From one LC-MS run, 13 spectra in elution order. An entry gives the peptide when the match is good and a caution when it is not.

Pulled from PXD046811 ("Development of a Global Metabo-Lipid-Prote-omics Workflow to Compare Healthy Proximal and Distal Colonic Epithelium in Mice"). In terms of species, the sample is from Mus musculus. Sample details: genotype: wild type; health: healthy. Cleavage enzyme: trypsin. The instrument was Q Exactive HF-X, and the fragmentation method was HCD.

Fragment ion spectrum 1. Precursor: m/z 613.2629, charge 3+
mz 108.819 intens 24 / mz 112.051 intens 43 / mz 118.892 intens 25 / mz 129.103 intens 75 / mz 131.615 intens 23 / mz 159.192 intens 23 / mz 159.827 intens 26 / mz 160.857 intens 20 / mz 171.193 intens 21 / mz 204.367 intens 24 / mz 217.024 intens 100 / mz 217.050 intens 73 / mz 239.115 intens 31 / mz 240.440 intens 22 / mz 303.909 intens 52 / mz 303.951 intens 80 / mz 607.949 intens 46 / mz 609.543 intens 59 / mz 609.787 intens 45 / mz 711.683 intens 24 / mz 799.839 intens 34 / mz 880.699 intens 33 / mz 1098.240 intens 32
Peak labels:
799.839	y13^2+
239.115	b2
129.103	y1-18
Potential peptides:
1. THTGERPYEC[+57.0215]NQC[+57.0215]GK selected as M+1	0.60

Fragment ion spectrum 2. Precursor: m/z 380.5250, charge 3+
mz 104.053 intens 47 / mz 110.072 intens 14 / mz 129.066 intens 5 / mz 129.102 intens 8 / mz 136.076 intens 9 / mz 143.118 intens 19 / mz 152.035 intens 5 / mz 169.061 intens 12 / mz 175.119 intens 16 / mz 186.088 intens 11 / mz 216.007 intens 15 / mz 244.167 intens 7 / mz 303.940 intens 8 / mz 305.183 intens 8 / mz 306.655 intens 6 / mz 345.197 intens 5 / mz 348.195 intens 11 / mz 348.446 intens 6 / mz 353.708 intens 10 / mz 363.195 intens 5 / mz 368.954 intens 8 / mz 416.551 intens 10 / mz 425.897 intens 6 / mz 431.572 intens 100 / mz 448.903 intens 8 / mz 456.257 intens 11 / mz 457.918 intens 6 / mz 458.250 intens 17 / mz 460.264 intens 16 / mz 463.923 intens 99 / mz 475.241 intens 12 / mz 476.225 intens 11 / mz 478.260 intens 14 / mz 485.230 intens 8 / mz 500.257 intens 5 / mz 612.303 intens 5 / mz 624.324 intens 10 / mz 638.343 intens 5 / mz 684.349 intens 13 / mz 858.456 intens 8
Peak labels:
175.119	y1
475.241	y3
612.303	y4
306.655	y4^2+
363.195	y5^2+
485.230	y7^2+
476.225	y7-18^2+
143.118	a2
110.072	imm. H
136.076	imm. Y
Potential peptides:
1. AVEDLHHYR	0.90
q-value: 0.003; Specificity: one end was not made by the enzyme; Residues the ladder does not order: A1-V2, E3-D4, H7-Y8

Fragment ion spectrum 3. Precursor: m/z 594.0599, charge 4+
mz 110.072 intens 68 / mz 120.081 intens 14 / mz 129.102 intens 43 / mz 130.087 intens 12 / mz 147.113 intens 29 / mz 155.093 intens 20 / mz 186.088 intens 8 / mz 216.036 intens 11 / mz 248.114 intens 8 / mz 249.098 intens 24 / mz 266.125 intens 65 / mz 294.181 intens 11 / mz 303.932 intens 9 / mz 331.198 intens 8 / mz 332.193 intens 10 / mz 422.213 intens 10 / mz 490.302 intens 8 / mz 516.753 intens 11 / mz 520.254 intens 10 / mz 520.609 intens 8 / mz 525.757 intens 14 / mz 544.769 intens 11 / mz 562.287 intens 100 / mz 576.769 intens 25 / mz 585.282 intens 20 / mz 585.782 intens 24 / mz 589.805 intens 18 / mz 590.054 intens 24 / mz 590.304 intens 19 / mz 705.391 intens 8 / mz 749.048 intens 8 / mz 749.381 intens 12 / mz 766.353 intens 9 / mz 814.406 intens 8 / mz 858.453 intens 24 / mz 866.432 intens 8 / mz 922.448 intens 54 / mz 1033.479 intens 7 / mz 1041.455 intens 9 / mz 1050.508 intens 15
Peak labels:
147.113	y1
294.181	y2
490.302	y4
705.391	y7
520.609	y14^3+
866.432	y16^2+
749.048	y22^3+
814.406	b9
129.102	y1-18
130.087	y1-17
516.753	y10-17^2+
589.805	p-17^4+
120.081	imm. F
590.054	p-17^4+ isotope
590.304	p-17^4+ 2nd isotope
749.381	y22^3+ isotope
Potential peptides:
1. KGQVGATGN[+0.9840]EKRPESQGSAPVFK	0.85
Residues the ladder does not order: G2-T7, G8-N9, E10-Q16, G17-A19, P20-V21

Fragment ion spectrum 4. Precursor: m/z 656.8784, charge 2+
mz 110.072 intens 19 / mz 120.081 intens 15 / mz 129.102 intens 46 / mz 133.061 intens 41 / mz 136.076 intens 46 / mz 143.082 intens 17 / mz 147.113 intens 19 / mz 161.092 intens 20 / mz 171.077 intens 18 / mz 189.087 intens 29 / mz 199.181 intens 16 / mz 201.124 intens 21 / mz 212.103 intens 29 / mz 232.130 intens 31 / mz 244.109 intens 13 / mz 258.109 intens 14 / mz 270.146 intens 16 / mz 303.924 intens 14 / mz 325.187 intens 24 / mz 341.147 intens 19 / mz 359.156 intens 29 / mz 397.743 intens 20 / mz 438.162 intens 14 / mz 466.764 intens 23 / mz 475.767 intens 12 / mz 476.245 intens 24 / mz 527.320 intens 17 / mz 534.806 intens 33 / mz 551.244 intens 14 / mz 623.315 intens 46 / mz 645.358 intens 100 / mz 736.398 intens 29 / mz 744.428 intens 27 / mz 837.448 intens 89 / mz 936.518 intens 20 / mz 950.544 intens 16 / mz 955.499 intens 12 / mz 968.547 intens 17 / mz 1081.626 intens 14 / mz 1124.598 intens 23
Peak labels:
133.061	y1
232.130	y2
527.320	b5
397.743	b8^2+
968.547	b10
1081.626	b11
475.767	b10-18^2+
Potential peptides:
1. VAKVEPAVSSIVN	0.85
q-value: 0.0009; Specificity: one end was not made by the enzyme; Residues the ladder does not order: V1-E5, P6-V8

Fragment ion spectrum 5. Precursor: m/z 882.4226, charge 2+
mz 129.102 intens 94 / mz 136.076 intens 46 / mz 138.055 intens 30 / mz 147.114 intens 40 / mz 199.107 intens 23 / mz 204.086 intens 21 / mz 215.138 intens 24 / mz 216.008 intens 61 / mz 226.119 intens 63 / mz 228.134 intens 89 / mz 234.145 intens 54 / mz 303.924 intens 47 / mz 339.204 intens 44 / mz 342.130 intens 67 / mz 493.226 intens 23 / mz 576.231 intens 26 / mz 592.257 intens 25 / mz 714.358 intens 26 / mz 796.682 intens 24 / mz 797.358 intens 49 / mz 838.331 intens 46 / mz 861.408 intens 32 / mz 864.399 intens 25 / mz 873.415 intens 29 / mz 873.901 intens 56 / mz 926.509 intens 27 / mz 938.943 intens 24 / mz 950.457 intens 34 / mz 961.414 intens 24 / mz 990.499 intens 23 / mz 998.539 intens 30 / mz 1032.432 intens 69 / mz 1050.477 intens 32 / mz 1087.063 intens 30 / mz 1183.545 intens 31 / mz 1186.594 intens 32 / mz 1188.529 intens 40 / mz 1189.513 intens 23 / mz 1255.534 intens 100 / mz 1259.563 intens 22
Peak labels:
147.114	y1
234.145	y2
592.257	y5
838.331	y7
1050.477	y9
714.358	b6
926.509	b8
129.102	y1-18
873.415	p-18^2+
873.901	p-17^2+
Potential peptides:
1. KLEDDILVMDDQN[+0.9840]SK	0.70
2. KLEDDILVMDDQ[+0.9840]NSK	0.10
These differ only in where the modification sits.

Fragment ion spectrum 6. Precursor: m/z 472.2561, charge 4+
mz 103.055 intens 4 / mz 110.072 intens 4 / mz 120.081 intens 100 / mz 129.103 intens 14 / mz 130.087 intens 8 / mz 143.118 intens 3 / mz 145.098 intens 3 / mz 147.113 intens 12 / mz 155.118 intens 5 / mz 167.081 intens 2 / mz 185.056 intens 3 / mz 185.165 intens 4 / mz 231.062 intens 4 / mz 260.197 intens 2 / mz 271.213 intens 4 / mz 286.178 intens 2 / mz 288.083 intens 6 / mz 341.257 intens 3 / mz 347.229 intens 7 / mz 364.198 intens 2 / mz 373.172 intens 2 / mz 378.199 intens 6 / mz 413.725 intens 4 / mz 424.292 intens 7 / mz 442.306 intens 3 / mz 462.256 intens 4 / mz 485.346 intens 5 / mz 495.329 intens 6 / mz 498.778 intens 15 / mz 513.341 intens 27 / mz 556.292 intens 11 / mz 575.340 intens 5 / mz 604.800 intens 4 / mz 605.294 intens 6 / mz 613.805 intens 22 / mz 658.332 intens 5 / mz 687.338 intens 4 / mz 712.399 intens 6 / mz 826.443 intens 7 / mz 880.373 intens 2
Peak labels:
147.113	y1
260.197	y2
347.229	y3
462.256	y4
575.340	y5
712.399	y6
826.443	y7
413.725	y7^2+
498.778	y9^2+
556.292	y10^2+
613.805	y11^2+
687.338	y12^2+
341.257	b3
442.306	b4
513.341	b5
129.103	y1-18
130.087	y1-17
604.800	y11-18^2+
605.294	y11-17^2+
424.292	b4-18
495.329	b5-18
485.346	a5
231.062	N[+0.9840]D internal
286.178	ITA internal
288.083	N[+0.9840]DG internal
110.072	imm. H
120.081	imm. F
Potential peptides:
1. KVITAFN[+0.9840]DGLNHLDSLK	0.99
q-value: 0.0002; Residues the ladder does not order: K1-I3, G9-L10

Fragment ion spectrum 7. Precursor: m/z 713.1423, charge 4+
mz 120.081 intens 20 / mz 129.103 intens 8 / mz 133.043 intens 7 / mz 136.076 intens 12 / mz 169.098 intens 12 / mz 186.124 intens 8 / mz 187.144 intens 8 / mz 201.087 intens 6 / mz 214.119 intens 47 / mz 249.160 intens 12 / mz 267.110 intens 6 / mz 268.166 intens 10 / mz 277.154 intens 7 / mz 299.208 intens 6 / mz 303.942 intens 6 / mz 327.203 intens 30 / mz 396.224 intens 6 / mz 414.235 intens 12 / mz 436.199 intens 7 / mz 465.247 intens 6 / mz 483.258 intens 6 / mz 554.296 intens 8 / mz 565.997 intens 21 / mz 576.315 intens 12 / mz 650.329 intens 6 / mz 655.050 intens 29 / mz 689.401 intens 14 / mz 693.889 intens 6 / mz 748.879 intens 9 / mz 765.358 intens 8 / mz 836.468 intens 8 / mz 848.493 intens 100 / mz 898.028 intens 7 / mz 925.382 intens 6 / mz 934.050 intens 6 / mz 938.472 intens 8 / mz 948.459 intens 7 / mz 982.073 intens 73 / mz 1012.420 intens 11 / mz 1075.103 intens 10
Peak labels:
693.889	y12^2+
848.493	y15^2+
565.997	y15^3+
898.028	y16^2+
982.073	y18^2+
655.050	y18^3+
1075.103	y20^2+
214.119	b2
327.203	b3
414.235	b4
396.224	b4-18
483.258	b5-18
554.296	b6-18
186.124	a2
299.208	a3
169.098	PA internal
201.087	AE internal
268.166	PAV internal
Potential peptides:
1. [+43.0058]-GLLSSAEGEPAVPVLSNHRPPQPLKGR	0.40

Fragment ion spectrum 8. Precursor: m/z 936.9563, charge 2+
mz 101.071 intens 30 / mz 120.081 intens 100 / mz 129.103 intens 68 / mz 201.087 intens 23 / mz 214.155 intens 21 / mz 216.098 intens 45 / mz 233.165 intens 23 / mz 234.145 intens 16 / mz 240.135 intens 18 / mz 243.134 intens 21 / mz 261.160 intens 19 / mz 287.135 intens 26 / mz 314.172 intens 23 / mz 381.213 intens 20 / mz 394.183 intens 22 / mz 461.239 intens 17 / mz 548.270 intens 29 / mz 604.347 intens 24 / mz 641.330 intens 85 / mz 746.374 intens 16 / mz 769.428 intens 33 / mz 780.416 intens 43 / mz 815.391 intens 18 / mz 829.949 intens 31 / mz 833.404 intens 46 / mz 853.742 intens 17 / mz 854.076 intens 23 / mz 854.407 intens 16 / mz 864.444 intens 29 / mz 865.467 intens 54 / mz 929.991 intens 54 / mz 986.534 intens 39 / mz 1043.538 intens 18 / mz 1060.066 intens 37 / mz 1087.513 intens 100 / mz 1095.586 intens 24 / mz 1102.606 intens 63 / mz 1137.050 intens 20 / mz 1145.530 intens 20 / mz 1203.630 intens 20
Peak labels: no ion series assigned
Potential peptides: not identified

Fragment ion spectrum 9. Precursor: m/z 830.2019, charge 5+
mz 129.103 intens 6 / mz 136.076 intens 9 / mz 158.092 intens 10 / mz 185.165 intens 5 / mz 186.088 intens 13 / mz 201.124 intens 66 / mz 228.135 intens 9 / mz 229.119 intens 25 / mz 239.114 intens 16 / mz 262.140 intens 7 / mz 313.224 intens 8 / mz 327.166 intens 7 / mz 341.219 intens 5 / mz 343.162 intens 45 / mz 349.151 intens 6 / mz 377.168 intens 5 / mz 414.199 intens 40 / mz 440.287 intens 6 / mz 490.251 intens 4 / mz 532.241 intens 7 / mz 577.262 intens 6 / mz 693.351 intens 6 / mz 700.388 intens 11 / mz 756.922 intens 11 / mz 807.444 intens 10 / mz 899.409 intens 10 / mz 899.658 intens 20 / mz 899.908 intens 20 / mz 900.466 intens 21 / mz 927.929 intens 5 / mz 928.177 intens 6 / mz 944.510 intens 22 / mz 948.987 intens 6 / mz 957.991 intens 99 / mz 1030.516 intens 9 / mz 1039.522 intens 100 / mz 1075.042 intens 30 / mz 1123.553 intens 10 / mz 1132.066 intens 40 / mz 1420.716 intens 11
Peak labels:
228.135	b3
341.219	b4
440.287	b5
129.103	y1-18
313.224	a4
136.076	imm. Y
Potential peptides:
1. LGGIVLPNDGQC[+57.0215]HLENNVYTMSHYYDYPSIAHLVQK selected as M+1	0.10
2. LGGIVLPNDGQC[+57.0215]HLENN[+0.9840]VYTMSHYYDYPSIAHLVQK	0.10
3. LGGIVLPNDGQC[+57.0215]HLEN[+0.9840]NVYTMSHYYDYPSIAHLVQK	0.10
4. LGGIVLPN[+0.9840]DGQC[+57.0215]HLENNVYTMSHYYDYPSIAHLVQK	0.10

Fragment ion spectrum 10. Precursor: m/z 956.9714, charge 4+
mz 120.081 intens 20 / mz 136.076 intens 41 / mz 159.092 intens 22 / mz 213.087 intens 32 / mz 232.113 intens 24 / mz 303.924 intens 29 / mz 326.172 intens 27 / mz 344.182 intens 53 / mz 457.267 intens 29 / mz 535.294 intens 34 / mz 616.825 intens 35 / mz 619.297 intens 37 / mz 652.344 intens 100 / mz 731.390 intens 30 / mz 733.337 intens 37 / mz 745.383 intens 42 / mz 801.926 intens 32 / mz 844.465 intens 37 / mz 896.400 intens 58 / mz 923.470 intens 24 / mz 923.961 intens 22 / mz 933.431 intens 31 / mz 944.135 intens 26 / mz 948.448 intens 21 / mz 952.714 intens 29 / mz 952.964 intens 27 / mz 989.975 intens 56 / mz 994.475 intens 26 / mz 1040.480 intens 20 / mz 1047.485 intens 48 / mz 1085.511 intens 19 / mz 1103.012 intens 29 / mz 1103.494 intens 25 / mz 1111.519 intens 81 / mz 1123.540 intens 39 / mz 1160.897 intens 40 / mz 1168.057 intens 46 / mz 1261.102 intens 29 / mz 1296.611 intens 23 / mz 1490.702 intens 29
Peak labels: no ion series assigned
Potential peptides: none found

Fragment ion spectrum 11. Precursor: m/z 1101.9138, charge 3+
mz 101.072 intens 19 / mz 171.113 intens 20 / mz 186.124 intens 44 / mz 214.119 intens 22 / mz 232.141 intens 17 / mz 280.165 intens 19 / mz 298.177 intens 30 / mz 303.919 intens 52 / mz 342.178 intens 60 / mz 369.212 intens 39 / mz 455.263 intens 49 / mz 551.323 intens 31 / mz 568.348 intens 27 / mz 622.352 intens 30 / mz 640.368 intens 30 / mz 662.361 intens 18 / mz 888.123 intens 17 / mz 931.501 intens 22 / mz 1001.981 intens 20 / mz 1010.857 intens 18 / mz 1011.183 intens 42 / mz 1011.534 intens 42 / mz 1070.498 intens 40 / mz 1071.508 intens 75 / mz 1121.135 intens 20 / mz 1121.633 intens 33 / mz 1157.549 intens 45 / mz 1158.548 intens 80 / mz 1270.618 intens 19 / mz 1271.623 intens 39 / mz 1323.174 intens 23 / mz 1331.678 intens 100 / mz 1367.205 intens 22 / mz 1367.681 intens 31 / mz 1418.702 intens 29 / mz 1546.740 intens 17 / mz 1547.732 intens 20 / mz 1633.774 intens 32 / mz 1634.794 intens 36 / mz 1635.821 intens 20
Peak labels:
1331.678	y24^2+
1367.205	y25^2+
1010.857	y28^3+
171.113	b2
369.212	b4
640.368	b7
1323.174	y24-17^2+
551.323	b6-18
622.352	b7-18
280.165	PSL-18 internal
298.177	PSL internal
101.072	imm. Q
1011.183	y28^3+ isotope
Potential peptides:
1. GITPSLAPC[+57.0215]EGDGLNALLEDLQSQHQALLLK selected as M+2	0.60

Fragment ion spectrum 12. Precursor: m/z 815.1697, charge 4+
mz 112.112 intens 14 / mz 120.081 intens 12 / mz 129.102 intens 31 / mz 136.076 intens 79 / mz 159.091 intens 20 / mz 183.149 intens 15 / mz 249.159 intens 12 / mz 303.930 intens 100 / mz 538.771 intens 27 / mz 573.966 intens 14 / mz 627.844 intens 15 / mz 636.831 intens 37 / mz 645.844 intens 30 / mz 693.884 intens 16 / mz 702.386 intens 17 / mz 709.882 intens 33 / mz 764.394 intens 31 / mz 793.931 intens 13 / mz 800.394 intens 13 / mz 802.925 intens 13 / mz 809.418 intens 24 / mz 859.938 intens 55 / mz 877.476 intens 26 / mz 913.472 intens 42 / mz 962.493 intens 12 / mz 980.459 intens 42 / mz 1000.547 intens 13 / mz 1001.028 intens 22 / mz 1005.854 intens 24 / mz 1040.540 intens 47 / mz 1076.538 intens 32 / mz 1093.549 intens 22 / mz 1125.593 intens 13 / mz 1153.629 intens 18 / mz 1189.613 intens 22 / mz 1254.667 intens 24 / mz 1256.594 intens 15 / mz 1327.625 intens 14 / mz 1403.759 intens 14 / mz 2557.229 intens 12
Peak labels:
980.459	y7
1093.549	y8
1256.594	y9
1327.625	y10
1125.593	b10
709.882	b13^2+
802.925	b14^2+
859.938	b15^2+
1000.547	b18^2+
538.771	y8-17^2+
793.931	b14-18^2+
120.081	imm. F
136.076	imm. Y
159.091	imm. W
Potential peptides:
1. GKTYPFRGAFPPVWNPLAYLDYNNLWR selected as M+2	0.90
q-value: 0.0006; Residues the ladder does not order: G1-F10, P11-V13, P16-L17, D21-R27

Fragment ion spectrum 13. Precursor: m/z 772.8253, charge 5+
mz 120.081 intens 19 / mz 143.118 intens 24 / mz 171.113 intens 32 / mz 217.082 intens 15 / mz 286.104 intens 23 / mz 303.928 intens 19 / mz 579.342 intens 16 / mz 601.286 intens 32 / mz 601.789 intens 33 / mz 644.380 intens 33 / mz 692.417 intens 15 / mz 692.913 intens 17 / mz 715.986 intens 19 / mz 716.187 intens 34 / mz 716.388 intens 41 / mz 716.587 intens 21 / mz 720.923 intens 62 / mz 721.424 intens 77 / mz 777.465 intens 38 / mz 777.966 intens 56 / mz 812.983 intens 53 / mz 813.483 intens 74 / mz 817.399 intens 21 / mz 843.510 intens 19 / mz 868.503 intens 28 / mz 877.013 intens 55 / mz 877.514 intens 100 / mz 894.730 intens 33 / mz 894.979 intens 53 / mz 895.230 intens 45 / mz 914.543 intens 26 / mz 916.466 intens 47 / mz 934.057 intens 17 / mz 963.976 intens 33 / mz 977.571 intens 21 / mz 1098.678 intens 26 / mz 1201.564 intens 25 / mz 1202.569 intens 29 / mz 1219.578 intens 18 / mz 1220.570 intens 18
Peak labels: no ion series assigned
Potential peptides: not identified